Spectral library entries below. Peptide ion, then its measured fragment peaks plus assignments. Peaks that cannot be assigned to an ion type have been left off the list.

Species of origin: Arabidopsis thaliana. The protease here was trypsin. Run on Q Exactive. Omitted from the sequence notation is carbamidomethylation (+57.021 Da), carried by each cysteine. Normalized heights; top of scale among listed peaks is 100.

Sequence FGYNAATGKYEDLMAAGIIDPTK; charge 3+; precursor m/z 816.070
mz 1537.750 abund 8 <y14 13C>, mz 1536.753 abund 8 <y14>, mz 1317.586 abund 7 <b12>, mz 1245.657 abund 8 <y12 13C>, mz 1244.660 abund 6 <y12>, mz 1016.539 abund 20 <y10>,
mz 885.502 abund 51 <y9>, mz 814.463 abund 50 <y8>, mz 743.427 abund 63 <y7>, mz 686.413 abund 8 <y6>, mz 659.789 abund 8 <b12++ 13C>, mz 659.285 abund 6 <b12++>,
mz 624.277 abund 7 <b6>, mz 593.255 abund 6 <b11-NH3++>, mz 573.321 abund 20 <y5>, mz 553.236 abund 5 <b5>, mz 460.238 abund 30 <y4>, mz 408.141 abund 13 <int YED>,
mz 368.159 abund 10 <b3>, mz 345.211 abund 100 <y3>, mz 335.134 abund 6 <int GYN>, mz 327.201 abund 9 <y3-H2O>, mz 313.186 abund 6 <int AAGI>, mz 278.112 abund 6 <int YN>,
mz 248.160 abund 6 <y2>, mz 229.117 abund 5 <int DL>, mz 205.097 abund 12 <b2>, mz 203.085 abund 5 <int MA>, mz 201.123 abund 7 <int DL-CO>, mz 199.107 abund 7 <int PT>,
mz 186.123 abund 9 <int GK>, mz 177.101 abund 6 <a2>, mz 175.089 abund 6 <int MA-CO>, mz 171.112 abund 7 <int GI>
Confidence: very high, 99%

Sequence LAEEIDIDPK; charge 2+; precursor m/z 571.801
mz 1029.506 abund 13 <y9>, mz 958.469 abund 18 <y8>, mz 940.453 abund 3 <y8-H2O>, mz 829.427 abund 12 <y7>, mz 811.418 abund 1 <y7-H2O>, mz 700.384 abund 14 <y6>,
mz 671.319 abund 3 <b6>, mz 587.302 abund 15 <y5>, mz 487.198 abund 3 <int EEID>, mz 472.275 abund 10 <y4>, mz 457.227 abund 5 <int IDID>, mz 443.210 abund 9 <b4>,
mz 415.218 abund 3 <y7++>, mz 372.176 abund 3 <int EEI>, mz 359.191 abund 11 <y3>, mz 358.159 abund 2 <int EID>, mz 354.165 abund 4 <int EEI-H2O>, mz 344.142 abund 3 <int DID>,
mz 341.180 abund 1 <y3-H2O>, mz 340.149 abund 1 <int EID-H2O>, mz 330.128 abund 7 <int AEE>, mz 326.170 abund 2 <int IDP>, mz 314.169 abund 10 <b3>, mz 259.091 abund 9 <int EE>,
mz 244.165 abund 100 <y2>, mz 243.133 abund 2 <int EI>, mz 241.081 abund 4 <int EE-H2O>, mz 231.096 abund 3 <int EE-CO>, mz 229.118 abund 5 <int ID>, mz 226.154 abund 10 <y2-H2O>,
mz 213.086 abund 2 <int DP>, mz 201.123 abund 2 <int ID-CO>, mz 201.086 abund 9 <int AE>, mz 185.128 abund 47 <b2>, mz 173.091 abund 5 <int AE-CO>, mz 157.133 abund 56 <a2>,
mz 147.112 abund 7 <y1>, mz 130.086 abund 3 <y1-NH3>, mz 129.102 abund 7 <y1-H2O>, mz 102.055 abund 6 <imm. E>, mz 101.107 abund 2 <imm. K>, mz 86.097 abund 96 <imm. L/I>,
mz 84.081 abund 5 <imm. K-NH3>, mz 84.045 abund 2 <imm. E-H2O>
Confidence: very high, 99%

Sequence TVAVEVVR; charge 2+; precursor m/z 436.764
mz 672.401 abund 46 <y6>, mz 601.364 abund 10 <y5>, mz 502.297 abund 12 <y4>, mz 399.221 abund 2 <int VAVE>, mz 373.254 abund 5 <y3>, mz 300.154 abund 2 <int AVE>,
mz 274.186 abund 1 <y2>, mz 272.159 abund 7 <b3>, mz 257.160 abund 2 <y2-NH3>, mz 201.123 abund 28 <b2>, mz 175.118 abund 7 <y1>, mz 173.128 abund 100 <a2>,
mz 171.112 abund 4 <int VA>, mz 143.117 abund 6 <int VA-CO>, mz 84.045 abund 1 <imm. E-H2O>, mz 74.060 abund 5 <a1>, mz 72.081 abund 9 <imm. V>
Confidence: very high, 99%